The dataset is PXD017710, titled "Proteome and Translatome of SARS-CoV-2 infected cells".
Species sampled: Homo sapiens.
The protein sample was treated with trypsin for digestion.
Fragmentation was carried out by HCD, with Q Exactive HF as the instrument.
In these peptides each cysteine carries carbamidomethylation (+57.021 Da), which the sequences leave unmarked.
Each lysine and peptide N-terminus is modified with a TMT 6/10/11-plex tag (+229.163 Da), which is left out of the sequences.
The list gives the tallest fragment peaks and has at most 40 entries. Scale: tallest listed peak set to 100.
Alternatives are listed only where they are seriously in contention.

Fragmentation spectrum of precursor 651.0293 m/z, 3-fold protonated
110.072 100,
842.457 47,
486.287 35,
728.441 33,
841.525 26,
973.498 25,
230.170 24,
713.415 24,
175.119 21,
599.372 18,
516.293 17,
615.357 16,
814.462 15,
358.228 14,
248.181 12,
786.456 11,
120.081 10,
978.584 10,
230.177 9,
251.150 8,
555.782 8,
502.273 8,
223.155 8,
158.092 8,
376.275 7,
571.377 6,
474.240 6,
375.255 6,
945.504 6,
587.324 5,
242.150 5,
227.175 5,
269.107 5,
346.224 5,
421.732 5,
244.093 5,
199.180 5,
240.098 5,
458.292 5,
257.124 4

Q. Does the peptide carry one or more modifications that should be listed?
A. No.

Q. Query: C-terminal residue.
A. Arginine [R].

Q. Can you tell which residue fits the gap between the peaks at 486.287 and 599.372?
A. Gap 113.085: leucine or isoleucine (L/I), residue mass 113.084.

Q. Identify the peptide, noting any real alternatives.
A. QQINEMHLLIQQAR, confident

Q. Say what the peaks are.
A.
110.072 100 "Imm-H",
842.457 47 "b5",
486.287 35 "b2",
728.441 33 "y6",
841.525 26 "y7",
973.498 25 "b6",
230.170 24 "cleaved tag",
713.415 24 "b4",
175.119 21 "y1",
599.372 18 "b3",
516.293 17 "?",
615.357 16 "y5",
814.462 15 "a5",
358.228 14 "b1",
248.181 12 "?",
786.456 11 "?",
120.081 10 "?",
978.584 10 "y8",
230.177 9 "?",
251.150 8 "int(HL)",
555.782 8 "b7 2+",
502.273 8 "y4",
223.155 8 "int(HL-CO)",
158.092 8 "y1-NH3",
376.275 7 "?",
571.377 6 "a3",
474.240 6 "?",
375.255 6 "?",
945.504 6 "a6",
587.324 5 "?",
242.150 5 "int(QI)",
227.175 5 "int(LL)",
269.107 5 "int(MH)",
346.224 5 "?",
421.732 5 "?",
244.093 5 "int(NE)",
199.180 5 "int(LL-CO)",
240.098 5 "?",
458.292 5 "a2",
257.124 4 "int(QQ)"

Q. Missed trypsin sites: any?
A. No missed sites.